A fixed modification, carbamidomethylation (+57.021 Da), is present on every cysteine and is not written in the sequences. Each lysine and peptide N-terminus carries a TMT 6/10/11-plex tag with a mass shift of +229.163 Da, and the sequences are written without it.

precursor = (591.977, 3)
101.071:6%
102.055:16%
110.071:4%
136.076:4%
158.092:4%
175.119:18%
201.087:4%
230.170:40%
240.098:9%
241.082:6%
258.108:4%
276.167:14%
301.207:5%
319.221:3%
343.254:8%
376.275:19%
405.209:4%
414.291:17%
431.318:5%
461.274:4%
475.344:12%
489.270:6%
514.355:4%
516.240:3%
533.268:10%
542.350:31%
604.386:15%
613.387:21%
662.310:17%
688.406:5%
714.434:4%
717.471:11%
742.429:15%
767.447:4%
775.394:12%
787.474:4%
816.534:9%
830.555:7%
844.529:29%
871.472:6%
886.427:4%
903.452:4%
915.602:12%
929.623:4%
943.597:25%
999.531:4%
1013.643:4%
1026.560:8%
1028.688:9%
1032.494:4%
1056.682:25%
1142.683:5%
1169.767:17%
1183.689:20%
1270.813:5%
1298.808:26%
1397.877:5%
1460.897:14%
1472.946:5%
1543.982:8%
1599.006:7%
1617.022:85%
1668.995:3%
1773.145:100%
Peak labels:
175.119 → y1 +R
276.167 → y2 +T
405.209 → y3 +E
533.268 → y4 +Q
662.310 → y5 +E
775.394 → y6 +L
903.452 → y7 +Q
1032.494 → y8 +E
343.254 → b1 +L
414.291 → b2 +A
542.350 → b3 +Q
613.387 → b4 +A
742.429 → b5 +E
871.472 → b6 +E
999.531 → b7 +Q
158.092 → y1-NH3
516.240 → y4-NH3
886.427 → y7-NH3
514.355 → a3
714.434 → a5
101.071 → immonium Q
102.055 → immonium E
230.170 → intact tag
ID: LAQAEEQLEQETR
Conf.: secure, 99%
Chemical formula: C71[13C]4H125N20[15N]O28; Calculated mass: 1772.9107 Da; Bond coverage: 12 of 12; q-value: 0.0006; Protein's organism: Homo sapiens; Measured neutral mass: 1772.909 Da; Order not shown by the fragments: none

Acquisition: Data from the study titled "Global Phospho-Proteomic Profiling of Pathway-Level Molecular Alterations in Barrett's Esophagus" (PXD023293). Material from Homo sapiens was analysed. Peptides were produced with trypsin as the protease. What were the spectra measured on? Q Exactive HF-X. Charge deconvolution was applied to those fragments whose charge was readable.